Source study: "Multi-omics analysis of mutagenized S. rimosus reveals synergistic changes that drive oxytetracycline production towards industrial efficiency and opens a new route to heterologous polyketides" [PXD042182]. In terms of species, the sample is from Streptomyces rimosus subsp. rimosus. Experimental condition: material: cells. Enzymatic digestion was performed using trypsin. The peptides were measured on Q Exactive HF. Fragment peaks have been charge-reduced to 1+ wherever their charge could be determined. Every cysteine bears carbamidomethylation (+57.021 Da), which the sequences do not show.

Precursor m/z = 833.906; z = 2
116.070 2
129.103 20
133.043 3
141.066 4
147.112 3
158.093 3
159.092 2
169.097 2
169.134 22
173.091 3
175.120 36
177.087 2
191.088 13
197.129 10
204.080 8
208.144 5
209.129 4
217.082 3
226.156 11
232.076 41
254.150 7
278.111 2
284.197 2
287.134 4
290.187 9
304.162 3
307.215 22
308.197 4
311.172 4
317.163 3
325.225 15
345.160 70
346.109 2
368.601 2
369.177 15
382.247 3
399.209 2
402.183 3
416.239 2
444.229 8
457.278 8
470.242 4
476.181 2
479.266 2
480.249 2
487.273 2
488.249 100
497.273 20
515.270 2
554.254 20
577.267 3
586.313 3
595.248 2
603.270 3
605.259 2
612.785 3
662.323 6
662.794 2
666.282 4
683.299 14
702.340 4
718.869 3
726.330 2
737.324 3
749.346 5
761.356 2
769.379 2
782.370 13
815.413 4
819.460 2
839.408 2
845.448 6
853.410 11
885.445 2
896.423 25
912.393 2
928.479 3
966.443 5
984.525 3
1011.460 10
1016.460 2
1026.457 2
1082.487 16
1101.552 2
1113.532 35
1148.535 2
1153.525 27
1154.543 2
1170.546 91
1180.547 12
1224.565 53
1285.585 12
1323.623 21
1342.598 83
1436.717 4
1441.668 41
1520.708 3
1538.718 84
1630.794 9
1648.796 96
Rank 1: KPVGN[Deamidated]GPYAVESYER
Chance of being right: 99%
Theoretical neutral mass: 1665.7999 Da
Intensity explained: 50%
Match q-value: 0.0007
Taxon: Streptomyces rimosus
Measured neutral mass: 1665.797 Da
Peak annotations: y1 at 175.12, y2 at 304.16, y4 at 554.25, y5 at 683.30, y6 at 782.37, y7 at 853.41, y8 at 1016.46, y9 at 1113.53, y10 at 1170.55, y11 at 1285.59, y12 at 1342.60, y13 at 1441.67, y14 at 1538.72, b2 at 226.16, b3 at 325.23, b4 at 382.25, b5 at 497.27, b9 at 885.45, b10 at 984.53, y1-NH3 at 158.09, y2-NH3 at 287.13, y5-NH3 at 666.28, y10-NH3 at 1153.53, y10-NH3²⁺ at 577.27, y12-H2O²⁺ at 662.79, y14-H2O at 1520.71, y14-NH3²⁺ at 761.36, b2-H2O at 208.14, b2-NH3 at 209.13, b3-H2O at 307.22, b3-NH3 at 308.20, b5-H2O at 479.27, b5-NH3 at 480.25, PV-CO internal at 169.13, PV internal at 197.13, ES internal at 217.08, PVG internal at 254.15, PVGN[Deamidated] internal at 369.18